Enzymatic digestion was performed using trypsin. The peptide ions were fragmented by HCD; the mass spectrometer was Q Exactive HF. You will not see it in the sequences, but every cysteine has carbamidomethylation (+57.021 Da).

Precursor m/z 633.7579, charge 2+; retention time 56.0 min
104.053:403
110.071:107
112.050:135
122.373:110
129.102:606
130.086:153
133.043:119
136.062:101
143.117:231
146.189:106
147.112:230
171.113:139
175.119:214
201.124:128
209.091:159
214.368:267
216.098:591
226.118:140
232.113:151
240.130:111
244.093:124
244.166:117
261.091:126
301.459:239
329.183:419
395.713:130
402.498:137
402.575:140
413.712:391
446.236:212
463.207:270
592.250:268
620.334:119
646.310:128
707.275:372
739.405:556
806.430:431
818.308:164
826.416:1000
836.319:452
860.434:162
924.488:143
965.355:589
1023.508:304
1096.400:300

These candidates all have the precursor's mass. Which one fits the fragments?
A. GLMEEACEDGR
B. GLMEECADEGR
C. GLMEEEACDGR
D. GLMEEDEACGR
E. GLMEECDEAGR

Option D: GLMEEDEACGR. In terms of matched b and y ions, the counts are 6 for A, 6 for B, 6 for C, 8 for D and 6 for E.

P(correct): 99%
Interpreted peaks: y1+ (175.119), y4+ (463.207), y5+ (592.250), y6+ (707.275), y7+ (836.319), y8+ (965.355), y9+ (1096.400), b2+ (171.113), y7-H2O+ (818.308), a2+ (143.117), imm(M) (104.053), imm(C(cam)) (133.043)